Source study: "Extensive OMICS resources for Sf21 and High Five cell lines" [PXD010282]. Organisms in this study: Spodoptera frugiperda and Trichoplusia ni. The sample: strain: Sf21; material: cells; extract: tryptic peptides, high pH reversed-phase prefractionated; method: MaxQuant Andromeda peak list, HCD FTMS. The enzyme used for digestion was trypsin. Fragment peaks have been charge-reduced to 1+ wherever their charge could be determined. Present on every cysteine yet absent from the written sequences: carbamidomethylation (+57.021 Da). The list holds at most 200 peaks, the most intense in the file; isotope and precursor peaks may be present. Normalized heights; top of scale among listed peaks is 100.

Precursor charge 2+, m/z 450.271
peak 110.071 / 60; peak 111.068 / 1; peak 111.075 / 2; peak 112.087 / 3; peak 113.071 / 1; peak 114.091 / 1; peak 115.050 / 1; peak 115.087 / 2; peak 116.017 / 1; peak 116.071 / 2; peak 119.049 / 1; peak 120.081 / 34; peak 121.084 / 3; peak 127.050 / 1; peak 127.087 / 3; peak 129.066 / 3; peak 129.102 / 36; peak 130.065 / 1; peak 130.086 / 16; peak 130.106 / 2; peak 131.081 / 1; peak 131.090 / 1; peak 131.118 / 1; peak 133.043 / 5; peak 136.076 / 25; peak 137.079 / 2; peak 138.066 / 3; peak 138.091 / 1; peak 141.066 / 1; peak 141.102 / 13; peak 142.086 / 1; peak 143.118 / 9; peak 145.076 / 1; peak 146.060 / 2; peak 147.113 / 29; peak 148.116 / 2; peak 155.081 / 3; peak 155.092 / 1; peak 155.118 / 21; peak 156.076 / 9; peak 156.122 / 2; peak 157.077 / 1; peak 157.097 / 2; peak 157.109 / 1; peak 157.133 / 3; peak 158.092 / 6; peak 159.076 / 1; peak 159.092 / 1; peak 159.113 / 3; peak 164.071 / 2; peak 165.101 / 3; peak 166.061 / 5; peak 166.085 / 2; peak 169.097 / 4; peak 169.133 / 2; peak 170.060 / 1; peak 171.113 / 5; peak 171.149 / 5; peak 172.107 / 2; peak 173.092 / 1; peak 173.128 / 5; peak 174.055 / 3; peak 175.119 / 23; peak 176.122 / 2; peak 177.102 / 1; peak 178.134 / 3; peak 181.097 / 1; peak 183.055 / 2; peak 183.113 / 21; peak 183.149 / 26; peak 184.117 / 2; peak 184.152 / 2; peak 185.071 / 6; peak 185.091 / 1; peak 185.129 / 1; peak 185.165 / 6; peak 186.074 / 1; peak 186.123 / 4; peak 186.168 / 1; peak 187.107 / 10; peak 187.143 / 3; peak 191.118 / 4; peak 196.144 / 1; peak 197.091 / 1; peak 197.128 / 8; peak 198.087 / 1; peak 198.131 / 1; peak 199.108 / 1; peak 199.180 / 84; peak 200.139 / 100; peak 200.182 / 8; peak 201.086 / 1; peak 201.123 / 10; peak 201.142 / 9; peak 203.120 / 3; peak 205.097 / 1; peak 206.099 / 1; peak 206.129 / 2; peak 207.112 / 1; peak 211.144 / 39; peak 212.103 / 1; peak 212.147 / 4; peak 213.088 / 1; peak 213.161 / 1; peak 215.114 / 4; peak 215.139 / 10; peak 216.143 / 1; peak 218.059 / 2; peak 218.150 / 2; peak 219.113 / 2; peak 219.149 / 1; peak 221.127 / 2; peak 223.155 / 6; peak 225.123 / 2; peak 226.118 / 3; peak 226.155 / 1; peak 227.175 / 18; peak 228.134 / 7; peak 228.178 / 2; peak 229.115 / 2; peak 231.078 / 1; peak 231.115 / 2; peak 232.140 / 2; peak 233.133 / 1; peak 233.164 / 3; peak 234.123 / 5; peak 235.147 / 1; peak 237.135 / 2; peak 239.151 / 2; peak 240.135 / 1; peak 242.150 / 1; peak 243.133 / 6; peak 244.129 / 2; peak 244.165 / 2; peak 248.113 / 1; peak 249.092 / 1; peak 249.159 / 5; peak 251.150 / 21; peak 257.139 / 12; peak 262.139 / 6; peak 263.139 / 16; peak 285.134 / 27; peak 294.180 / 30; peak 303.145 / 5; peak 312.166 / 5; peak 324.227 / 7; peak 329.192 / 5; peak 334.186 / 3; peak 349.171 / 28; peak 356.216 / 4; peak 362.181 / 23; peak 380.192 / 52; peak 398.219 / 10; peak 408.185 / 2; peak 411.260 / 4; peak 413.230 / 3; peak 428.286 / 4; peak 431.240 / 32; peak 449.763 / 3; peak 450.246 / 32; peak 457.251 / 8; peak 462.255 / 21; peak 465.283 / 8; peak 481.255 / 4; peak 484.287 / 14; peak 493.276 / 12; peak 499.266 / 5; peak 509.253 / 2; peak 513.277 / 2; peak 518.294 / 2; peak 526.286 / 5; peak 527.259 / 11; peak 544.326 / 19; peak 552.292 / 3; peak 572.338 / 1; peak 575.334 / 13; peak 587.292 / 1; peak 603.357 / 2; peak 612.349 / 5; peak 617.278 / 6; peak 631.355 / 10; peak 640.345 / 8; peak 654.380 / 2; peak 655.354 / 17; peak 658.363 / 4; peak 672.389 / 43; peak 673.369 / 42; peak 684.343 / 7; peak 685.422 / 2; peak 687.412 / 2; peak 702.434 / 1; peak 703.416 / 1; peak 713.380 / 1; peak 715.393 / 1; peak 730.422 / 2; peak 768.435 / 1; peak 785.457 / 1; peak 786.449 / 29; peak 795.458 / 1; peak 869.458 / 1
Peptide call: LLELHFK - 99%
Modifications: none
Elemental formula: C44H70N10O10
Calculated monoisotopic mass: 898.5276 Da
Share of listed intensity explained: 38%
Bond coverage: 6 of 6
Neutral mass: 898.527 Da
Residues whose order the peaks leave open: none
Peaks accounted for: 110.071 (imm(H)), 111.075 (imm(H)+i), 120.081 (imm(F)), 121.084 (imm(F)+i), 129.102 (y1-H2O), 130.086 (y1-NH3), 130.106 (y1-H2O+i), 131.090 (y1-NH3+i), 147.113 (y1), 148.116 (y1+i), 199.180 (a2), 200.182 (a2+i), 227.175 (b2), 228.178 (b2+i), 294.180 (y2), 356.216 (b3), 362.181 (internal-ELH-H2O), 380.192 (internal-ELH), 398.219 (internal-LHF), 413.230 (y3-H2O), 431.240 (y3), 493.276 (internal-LELH), 527.259 (internal-ELHF), 544.326 (y4), 655.354 (y5-H2O), 673.369 (y5), 768.435 (y6-H2O), 786.449 (y6)